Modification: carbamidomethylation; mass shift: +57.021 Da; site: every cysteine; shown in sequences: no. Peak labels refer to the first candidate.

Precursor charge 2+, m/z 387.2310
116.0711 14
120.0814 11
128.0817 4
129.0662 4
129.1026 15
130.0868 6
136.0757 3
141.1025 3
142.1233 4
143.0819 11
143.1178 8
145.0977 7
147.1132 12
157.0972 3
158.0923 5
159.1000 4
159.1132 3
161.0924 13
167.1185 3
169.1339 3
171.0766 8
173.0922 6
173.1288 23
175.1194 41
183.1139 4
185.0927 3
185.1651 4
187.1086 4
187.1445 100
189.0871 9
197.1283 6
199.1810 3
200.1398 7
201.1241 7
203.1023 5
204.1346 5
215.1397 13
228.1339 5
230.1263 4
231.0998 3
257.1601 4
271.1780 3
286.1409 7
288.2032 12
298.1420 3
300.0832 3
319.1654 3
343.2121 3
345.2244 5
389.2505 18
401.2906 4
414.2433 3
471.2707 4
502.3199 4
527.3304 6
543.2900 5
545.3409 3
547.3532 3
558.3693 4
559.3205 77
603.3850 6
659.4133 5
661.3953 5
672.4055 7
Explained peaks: [(129.1026, "y1-H2O"), (130.0868, "y1-NH3"), (147.1132, "y1"), (187.1086, "y2-NH3"), (187.1445, "a2"), (197.1283, "b2-H2O"), (204.1346, "y2"), (215.1397, "b2"), (559.3205, "y5"), (672.4055, "y6")]
Candidates, best first:
#1 TINQIGK [0.45]
#2 something else [0.55]

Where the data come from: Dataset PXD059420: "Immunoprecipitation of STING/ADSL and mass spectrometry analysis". Source species: Homo sapiens. Enzyme used for proteolysis: trypsin. Which instrument and fragmentation? LTQ Orbitrap Elite and HCD.